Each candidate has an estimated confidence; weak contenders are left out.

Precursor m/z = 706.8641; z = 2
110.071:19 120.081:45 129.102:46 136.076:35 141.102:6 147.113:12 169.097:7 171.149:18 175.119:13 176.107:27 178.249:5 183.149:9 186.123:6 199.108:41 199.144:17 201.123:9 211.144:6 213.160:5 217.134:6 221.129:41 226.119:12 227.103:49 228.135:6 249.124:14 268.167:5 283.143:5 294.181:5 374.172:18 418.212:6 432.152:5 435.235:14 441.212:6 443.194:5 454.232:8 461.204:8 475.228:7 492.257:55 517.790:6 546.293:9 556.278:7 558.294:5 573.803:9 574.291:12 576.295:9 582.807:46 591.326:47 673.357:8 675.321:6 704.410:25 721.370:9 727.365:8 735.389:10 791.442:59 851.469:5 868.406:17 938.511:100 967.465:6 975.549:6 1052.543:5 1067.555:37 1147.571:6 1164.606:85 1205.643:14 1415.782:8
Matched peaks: {"175.119": "y1+ +R", "435.235": "y3+ +PY", "492.257": "y4+ +G", "591.326": "y5+ +V", "704.410": "y6+ +L", "791.442": "y7+ +S", "938.511": "y8+ +F", "1067.555": "y9+ +Q(+0.98)", "1164.606": "y10+ +P", "582.807": "y10++", "249.124": "b2+ +FT", "418.212": "y3-NH3+", "475.228": "y4-NH3+", "1147.571": "y10-NH3+", "573.803": "y10-H2O++", "221.129": "a2+", "199.108": "int TP", "201.123": "int SL", "213.160": "int LV", "227.103": "int PQ(+0.98)", "374.172": "int PQ(+0.98)F", "461.204": "int PQ(+0.98)FS", "574.291": "int PQ(+0.98)FSL", "673.357": "int PQ(+0.98)FSLV", "120.081": "imm(F)", "136.076": "imm(Y)"}
Possible peptides: {"FTPQ(+0.98)FSLVGPYR": 0.99}
Mods: deamidation on Q4; Elemental formula: C68H97N15O18; Theoretical neutral mass: 1411.7136 Da; Error: +0.0 ppm; Backbone bonds with an ion: 9 of 11; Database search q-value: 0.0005; Residues the ladder does not order: F1-T2, P10-Y11

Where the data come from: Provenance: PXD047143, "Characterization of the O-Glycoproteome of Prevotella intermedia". The sample material stems from Prevotella intermedia ATCC 25611 = DSM 20706. Sample conditions: strain: ATCC 25611. Digestion was done with trypsin. The experiment used Orbitrap Fusion Lumos as its mass spectrometer.